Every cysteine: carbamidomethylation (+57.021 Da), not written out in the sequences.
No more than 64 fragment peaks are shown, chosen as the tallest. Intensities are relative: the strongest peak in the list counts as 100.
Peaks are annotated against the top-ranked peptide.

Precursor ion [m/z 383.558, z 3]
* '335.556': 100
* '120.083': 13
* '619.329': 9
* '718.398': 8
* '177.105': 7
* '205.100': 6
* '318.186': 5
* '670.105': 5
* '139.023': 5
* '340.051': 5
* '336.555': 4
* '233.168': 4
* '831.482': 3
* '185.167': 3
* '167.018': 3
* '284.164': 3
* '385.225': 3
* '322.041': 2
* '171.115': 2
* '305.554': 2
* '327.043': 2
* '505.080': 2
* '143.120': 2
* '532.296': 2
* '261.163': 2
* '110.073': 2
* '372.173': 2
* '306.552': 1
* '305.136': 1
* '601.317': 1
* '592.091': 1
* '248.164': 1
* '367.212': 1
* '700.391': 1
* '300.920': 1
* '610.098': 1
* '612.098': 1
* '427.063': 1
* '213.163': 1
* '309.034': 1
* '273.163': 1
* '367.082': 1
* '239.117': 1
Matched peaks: H immonium (110.07), F immonium (120.08), a2 (143.12), b2 (171.12), y2 (248.16), b3 (318.19), y3-H2O (367.21), int(SFH) (372.17), y3 (385.23), y4 (532.30), y5-H2O (601.32), y5 (619.33), y6-H2O (700.39), y6 (718.40), y7 (831.48)
Best candidate: LGFLVSFHTK, very strong
Formula: C56H85N13O13 | Share of listed intensity explained: 25% | Cleavages seen: 7 of 9 | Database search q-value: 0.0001 | Source protein: Acetyl-coenzyme A carboxylase carboxyl transferase subunit beta (accD, A0A2X0QC85) | Location: 274-283 | Precursor neutral mass: 1147.652 Da

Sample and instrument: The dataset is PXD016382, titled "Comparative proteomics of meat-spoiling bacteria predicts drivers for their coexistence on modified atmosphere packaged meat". Sample details: material: bacterial cells; medium: meat simulation medium; time: exponential growth phase. Digest: trypsin. Peptides were fragmented with HCD and the spectra were recorded on Q Exactive HF-X.